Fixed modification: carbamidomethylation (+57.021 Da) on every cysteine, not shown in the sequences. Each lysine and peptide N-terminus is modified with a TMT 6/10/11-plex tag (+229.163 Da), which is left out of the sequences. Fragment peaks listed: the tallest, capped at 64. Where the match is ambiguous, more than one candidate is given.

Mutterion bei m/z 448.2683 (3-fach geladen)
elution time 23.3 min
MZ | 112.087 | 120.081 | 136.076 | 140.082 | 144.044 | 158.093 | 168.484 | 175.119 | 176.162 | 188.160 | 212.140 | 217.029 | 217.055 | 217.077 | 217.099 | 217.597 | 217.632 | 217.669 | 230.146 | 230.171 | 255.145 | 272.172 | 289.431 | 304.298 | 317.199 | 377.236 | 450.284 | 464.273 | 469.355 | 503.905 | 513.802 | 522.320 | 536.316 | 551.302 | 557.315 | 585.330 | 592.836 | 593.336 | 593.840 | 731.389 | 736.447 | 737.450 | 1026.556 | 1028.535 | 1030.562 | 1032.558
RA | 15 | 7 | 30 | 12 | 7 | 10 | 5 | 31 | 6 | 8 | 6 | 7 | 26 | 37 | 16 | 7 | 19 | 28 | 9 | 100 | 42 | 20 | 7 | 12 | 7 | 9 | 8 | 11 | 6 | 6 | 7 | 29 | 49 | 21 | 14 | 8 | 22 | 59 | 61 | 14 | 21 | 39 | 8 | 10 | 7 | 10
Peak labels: 175.119: y1; 272.172: y2; 513.802: y6²⁺; 317.199: b1; 464.273: b2; 551.302: b3; 536.316: b5²⁺; 158.093: y1-NH3; 255.145: y2-NH3; 112.087: imm. R-NH3; 120.081: imm. F; 136.076: imm. Y; 230.171: whole tag
Top candidate: SFSYKPR 95%
Modified residues: only the fixed ones | Monoisotopic mass: 1341.7811 Da | Matched intensity: 39% | Bond coverage: 5 of 6 | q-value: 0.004

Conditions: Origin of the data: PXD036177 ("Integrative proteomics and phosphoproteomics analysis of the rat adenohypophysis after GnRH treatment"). The biological material was derived from Rattus norvegicus. The sample: material: adenohypophysis; multiplexed conditions: negative control and GnRH (gonadorelin) treated. Protease used: trypsin. The measurements used Q Exactive HF as the mass spectrometer and HCD for fragmentation.